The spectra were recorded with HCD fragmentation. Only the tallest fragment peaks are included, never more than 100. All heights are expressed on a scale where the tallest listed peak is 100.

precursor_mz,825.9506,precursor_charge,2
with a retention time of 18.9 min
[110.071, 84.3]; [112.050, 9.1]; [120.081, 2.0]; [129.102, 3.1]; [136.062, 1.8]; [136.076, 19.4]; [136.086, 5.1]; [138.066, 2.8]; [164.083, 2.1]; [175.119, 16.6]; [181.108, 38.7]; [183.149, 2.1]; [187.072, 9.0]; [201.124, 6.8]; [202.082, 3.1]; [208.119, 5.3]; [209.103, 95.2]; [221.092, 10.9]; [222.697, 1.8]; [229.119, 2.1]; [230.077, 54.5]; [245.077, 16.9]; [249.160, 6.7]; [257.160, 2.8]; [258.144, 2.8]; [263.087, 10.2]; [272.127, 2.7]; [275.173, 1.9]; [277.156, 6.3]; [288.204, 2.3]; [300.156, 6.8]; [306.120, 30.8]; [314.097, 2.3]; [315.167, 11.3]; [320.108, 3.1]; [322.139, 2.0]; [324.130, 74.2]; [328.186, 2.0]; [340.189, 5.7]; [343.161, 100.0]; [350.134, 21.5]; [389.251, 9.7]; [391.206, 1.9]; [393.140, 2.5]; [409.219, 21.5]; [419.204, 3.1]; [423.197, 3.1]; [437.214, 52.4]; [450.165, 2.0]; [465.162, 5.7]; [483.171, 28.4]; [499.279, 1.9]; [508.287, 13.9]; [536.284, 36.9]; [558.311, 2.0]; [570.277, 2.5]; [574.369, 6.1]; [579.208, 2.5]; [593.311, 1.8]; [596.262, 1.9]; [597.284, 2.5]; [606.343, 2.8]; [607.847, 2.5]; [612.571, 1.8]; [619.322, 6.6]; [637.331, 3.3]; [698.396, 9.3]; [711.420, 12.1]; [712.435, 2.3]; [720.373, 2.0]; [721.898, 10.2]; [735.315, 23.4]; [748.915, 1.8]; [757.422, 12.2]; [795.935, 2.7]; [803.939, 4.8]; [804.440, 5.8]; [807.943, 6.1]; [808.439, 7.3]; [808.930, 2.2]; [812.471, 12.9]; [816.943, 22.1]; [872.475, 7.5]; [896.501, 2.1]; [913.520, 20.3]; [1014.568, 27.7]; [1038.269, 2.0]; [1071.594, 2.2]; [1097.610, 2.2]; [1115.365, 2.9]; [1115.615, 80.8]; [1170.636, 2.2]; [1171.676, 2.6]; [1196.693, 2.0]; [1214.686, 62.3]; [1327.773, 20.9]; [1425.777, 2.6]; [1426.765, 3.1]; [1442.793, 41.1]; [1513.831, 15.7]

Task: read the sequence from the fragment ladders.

The uncharged mass of the precursor at m/z 825.9506 (2+) is 1649.887 Da.

In the y series, reading runs from the C-terminus and begins at water plus a proton (19.018):
y(n) 574.369: +555.351 = a gap, left open
y(n) 711.420: +137.051 = H
y(n) 812.471: +101.051 = T
y(n) 913.520: +101.049 = T
y(n) 1014.568: +101.048 = T
y(n) 1115.615: +101.047 = T
y(n) 1214.686: +99.071 = V
y(n) 1327.773: +113.087 = L/I
y(n) 1442.793: +115.020 = D
y(n) 1513.831: +71.038 = A
What is left from the last y ion to MH+: 137.06 = H

The b-ion series, read from the N-terminus, with a start of 1.007 (one proton):
b2 209.103: +208.096 = a gap consistent with A + H
b3 324.130: +115.027 = D
b4 437.214: +113.084 = L/I
b5 536.284: +99.070 = V
b6 637.331: +101.047 = T

Result: HADLVTTTTH[gap 555.351], incomplete where a mass is shown. L stands for leucine or isoleucine, which have the same mass.

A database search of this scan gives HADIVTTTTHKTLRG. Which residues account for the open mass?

555.351: KTLRG, 555.349 by calculation
Total: 1649.885 Da calculated, 1649.887 Da from the precursor.

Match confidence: 99%
Assigned peaks:
574.369 → y_5
711.420 → y_6
812.471 → y_7
913.520 → y_8
1014.568 → y_9
1115.615 → y_10
558.311 → y_10(2+)
1214.686 → y_11
607.847 → y_11(2+)
1327.773 → y_12
1442.793 → y_13
721.898 → y_13(2+)
1513.831 → y_14
757.422 → y_14(2+)
209.103 → b_2
324.130 → b_3
437.214 → b_4
536.284 → b_5
637.331 → b_6
896.501 → y_8-NH3
499.279 → y_9-NH3(2+)
1097.610 → y_10-H2O
1425.777 → y_13-NH3
306.120 → b_3-H2O
419.204 → b_4-H2O
619.322 → b_6-H2O
720.373 → b_7-H2O
181.108 → a_2
409.219 → a_4
508.287 → a_5
816.943 → precursor-H2O(2+)
187.072 → internal AD
201.124 → internal VT
229.119 → internal DI
300.156 → internal ADI
328.186 → internal DIV
110.071 → H immonium